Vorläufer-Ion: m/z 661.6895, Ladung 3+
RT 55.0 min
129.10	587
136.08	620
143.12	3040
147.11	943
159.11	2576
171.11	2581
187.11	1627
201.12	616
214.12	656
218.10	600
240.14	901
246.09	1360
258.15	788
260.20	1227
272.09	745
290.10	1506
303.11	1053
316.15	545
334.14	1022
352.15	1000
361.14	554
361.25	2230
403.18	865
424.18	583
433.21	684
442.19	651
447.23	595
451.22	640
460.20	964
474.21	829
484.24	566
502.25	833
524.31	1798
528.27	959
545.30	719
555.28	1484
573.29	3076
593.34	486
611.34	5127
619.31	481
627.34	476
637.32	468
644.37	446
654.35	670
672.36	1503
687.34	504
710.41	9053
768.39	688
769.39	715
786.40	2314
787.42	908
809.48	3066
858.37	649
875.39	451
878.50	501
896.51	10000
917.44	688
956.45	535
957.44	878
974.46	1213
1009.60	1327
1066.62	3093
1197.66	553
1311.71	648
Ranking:
1. VASSDLVNMGISVVSYTLK (almost certain)
PTMs: none; Formula: C87H147N21O29S; Matched intensity: 89%; Bond coverage: 16 of 18; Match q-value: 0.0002; Protein's organism: Homo sapiens; Precursor neutral mass: 1982.047 Da; Order taken from the database: V1-A2, S4-D5
Peak labels: 147.11 = y1; 260.20 = y2; 361.25 = y3; 524.31 = y4; 611.34 = y5; 710.41 = y6; 809.48 = y7; 896.51 = y8; 1009.60 = y9; 1066.62 = y10; 1197.66 = y11; 1311.71 = y12; 171.11 = b2; 258.15 = b3; 460.20 = b5; 573.29 = b6; 672.36 = b7; 786.40 = b8; 917.44 = b9; 974.46 = b10; 129.10 = y1-H2O; 593.34 = y5-H2O; 878.50 = y8-H2O; 240.14 = b3-H2O; 442.19 = b5-H2O; 555.28 = b6-H2O; 654.35 = b7-H2O; 768.39 = b8-H2O; 956.45 = b10-H2O; 957.44 = b10-NH3; 143.12 = a2; 545.30 = a6; 159.11 = SV-CO internal; 187.11 = SV internal; 201.12 = IS internal; 214.12 = VN internal; 218.10 = NM-CO internal; 246.09 = NM internal; 272.09 = SSD-H2O internal; 290.10 = SSD internal; 303.11 = NMG internal; 316.15 = SDL internal; 334.14 = SYT-H2O internal; 352.15 = SYT internal; 361.14 = ASSD internal; 403.18 = SSDL internal; 451.22 = VSYT internal; 136.08 = imm Y

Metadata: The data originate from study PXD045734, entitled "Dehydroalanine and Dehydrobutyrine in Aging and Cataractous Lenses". Derived from Homo sapiens. Sample conditions: material: lens fiber cells; extract: urea-insoluble fraction; lens region: inner nucleus. Protease used: trypsin. MS2 spectra: HCD, acquired on Q Exactive.